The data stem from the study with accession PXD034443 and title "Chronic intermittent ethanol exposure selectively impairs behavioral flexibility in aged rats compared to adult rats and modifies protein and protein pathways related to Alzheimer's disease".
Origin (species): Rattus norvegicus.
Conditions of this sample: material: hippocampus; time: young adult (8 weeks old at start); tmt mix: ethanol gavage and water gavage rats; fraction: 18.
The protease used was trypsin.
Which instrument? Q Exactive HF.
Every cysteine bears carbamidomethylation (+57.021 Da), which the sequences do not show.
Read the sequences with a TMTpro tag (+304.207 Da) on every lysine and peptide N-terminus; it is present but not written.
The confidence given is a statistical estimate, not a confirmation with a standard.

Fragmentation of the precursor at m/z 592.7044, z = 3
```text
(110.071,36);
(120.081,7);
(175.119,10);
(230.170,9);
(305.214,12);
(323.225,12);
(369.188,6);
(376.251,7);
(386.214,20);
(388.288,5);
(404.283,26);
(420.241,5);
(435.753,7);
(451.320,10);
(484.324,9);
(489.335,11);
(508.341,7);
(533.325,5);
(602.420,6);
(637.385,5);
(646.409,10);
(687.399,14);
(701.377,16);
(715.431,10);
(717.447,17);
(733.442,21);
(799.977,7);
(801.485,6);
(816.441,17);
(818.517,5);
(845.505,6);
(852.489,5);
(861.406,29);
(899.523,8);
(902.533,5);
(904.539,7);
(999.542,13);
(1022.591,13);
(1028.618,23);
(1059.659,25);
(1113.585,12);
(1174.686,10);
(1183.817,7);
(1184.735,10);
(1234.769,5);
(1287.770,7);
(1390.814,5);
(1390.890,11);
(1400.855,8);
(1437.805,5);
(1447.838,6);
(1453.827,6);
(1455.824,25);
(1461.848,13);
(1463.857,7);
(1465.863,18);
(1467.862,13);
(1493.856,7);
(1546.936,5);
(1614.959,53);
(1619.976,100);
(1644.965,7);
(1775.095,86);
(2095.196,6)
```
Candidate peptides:
#1 ALIDQLKPGGR, 0.99
Modified residues: only the fixed ones; Elemental formula: C67[13C]14H140N18[15N]4O21; Mass error: -0.0 ppm; Explained intensity: 18%; Cleavages seen: 8 of 10; From protein: Protein-L-isoaspartate(D-aspartate) O-methyltransferase (Pcmt1, P22062); Species: Rattus norvegicus; Measured neutral mass: 1775.091 Da; Order taken from the database: P8-G10
Peaks accounted for:
175.119 y1
305.214 cleaved tag
369.188 y4-NH3
376.251 b1
386.214 y4
489.335 b2
602.420 b3
717.447 b4
818.517 y5
845.505 b5
1059.659 y7
1174.686 y8
1287.770 y9
1390.890 b7
1400.855 y10